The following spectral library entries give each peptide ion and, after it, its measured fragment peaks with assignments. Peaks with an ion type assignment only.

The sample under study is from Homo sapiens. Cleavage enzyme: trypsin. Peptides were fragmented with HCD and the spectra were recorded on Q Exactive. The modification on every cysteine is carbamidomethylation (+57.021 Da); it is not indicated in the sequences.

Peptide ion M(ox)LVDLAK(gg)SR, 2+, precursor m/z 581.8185
175.119 23 y1
185.165 22 int LV-28
197.129 11 b2-64
201.124 5 int DL-28
213.160 7 int LV
229.119 4 int DL
233.132 100 a2
261.127 43 b2
262.151 14 y2
296.197 15 b3-64
360.196 37 b3
475.223 6 b4
504.290 14 y3
549.818 3 parent-64(2+)
575.328 30 y4
688.412 31 y5
786.415 3 y6-17
803.440 64 y6
902.507 42 y7
Assignment confidence: 0.99